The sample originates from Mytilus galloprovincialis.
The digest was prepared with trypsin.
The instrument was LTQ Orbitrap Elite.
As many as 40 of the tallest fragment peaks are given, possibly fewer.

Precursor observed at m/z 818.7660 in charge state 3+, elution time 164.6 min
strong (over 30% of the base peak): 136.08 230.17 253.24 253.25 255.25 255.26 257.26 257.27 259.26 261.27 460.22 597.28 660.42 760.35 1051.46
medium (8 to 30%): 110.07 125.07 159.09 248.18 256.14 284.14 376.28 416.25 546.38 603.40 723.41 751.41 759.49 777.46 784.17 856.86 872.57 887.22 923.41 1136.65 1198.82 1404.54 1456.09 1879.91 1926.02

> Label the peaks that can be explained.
{"y1": 376.28, "y3": 546.38, "y4": 603.40, "y5": 660.42, "y6": 759.49, "y7": 872.57, "b2": 460.22, "b3": 597.28, "b4": 760.35, "b5": 923.41, "b6": 1051.46, "imm(H)": 110.07, "imm(Y)": 136.08, "imm(W)": 159.09, "whole tag": 230.17}

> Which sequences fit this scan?
(tmt)-DDHYYQPWFTLVGGGIK(tmt) (near certain, 99%)